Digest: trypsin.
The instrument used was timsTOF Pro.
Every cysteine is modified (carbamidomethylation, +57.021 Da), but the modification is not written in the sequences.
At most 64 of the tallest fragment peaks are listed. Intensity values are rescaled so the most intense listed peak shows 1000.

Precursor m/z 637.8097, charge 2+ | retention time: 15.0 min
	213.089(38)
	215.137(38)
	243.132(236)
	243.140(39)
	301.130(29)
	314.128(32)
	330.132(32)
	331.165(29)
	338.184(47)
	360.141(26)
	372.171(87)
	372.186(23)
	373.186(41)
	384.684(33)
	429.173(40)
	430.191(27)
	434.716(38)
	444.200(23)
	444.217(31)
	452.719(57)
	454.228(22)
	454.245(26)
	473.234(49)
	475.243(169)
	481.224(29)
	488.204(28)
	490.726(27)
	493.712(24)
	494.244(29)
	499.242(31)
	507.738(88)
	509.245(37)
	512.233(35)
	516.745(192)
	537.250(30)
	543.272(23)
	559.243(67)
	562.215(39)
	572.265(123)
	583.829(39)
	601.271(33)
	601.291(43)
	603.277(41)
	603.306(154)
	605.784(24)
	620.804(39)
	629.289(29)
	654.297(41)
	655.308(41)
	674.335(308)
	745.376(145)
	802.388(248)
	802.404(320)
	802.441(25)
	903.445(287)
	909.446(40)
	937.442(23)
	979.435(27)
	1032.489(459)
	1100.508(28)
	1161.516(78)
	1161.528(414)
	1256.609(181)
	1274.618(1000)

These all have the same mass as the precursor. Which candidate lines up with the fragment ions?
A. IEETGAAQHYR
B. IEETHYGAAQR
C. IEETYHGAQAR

Option: A; peptide: IEETGAAQHYR. Matching the b and y ions to the spectrum gives 16 for A, 8 for B and 8 for C.

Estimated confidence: almost certain
Assignments:
338.184: y2 +YR
475.243: y3 +H
603.306: y4 +Q
674.335: y5 +A
745.376: y6 +A
373.186: y6^2+
802.388: y7 +G
903.445: y8 +T
1032.489: y9 +E
516.745: y9^2+
1161.528: y10 +E
243.132: b2 +IE
372.171: b3 +E
601.291: b6 +TGA
937.442: b9 +AQH
1100.508: b10 +Y
507.738: y9-H2O^2+
572.265: y10-H2O^2+
512.233: b5-H2O
654.297: b7-H2O
215.137: a2
909.446: a9
629.289: prec-NH3^2+
1274.618: prec
301.130: HY internal
360.141: EET internal